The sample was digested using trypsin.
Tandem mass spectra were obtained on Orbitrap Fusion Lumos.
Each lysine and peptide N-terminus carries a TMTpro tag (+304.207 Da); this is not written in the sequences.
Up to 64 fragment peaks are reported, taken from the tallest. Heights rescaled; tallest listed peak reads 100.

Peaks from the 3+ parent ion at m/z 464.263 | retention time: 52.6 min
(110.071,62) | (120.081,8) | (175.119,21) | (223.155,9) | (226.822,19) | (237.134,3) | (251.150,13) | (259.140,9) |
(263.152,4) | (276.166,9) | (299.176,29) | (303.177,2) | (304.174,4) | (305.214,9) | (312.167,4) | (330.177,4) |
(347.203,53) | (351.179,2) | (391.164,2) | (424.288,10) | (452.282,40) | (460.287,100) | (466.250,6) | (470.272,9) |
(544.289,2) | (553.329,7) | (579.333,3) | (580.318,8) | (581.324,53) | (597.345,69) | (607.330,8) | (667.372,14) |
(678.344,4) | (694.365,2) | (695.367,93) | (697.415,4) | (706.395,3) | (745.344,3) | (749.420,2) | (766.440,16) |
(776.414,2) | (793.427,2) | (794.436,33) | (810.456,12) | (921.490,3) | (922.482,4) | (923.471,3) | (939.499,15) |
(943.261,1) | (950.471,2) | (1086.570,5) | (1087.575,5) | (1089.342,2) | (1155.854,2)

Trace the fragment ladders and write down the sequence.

The uncharged mass of the precursor at m/z 464.263 (3+) is 1389.767 Da.

y series (read from the C-terminus; start 19.018, water plus a proton):
y1 175.119: +156.101 = R
y2 276.166: +101.047 = T
y3 347.203: +71.037 = A
y4 460.287: +113.084 = L/I
y5 597.345: +137.058 = H
y7 810.456: +213.111 = a mass that would fit G + R, or N + V
y8 939.499: +129.043 = E
Last y ion to whole peptide (MH+): 451.28 = F with the terminal +304.21

b series from the N-terminal end, starting value H+ (1.007):
b1 452.282: +451.275 = F with the terminal +304.21
b2 581.324: +129.042 = E
b3 695.367: +114.043 = N
b4 794.436: +99.069 = V

It matches FENVHLATR, which is 1389.769 Da by calculation. These steps cannot tell L from I.

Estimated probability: 0.99
What each peak is:
110.071,immonium H
120.081,immonium F
175.119,y1
223.155,internal HL-CO
237.134,internal VH
251.150,internal HL
259.140,y2-NH3
276.166,y2
299.176,y5++
305.214,whole tag
330.177,y3-NH3
347.203,y3
351.179,internal NVH
424.288,a1
452.282,b1
460.287,y4
466.250,b5++
553.329,a2
579.333,y5-H2O
580.318,y5-NH3
581.324,b2
597.345,y5
667.372,a3
678.344,b3-NH3
695.367,b3
766.440,a4
793.427,y7-NH3
794.436,b4
810.456,y7
921.490,y8-H2O
939.499,y8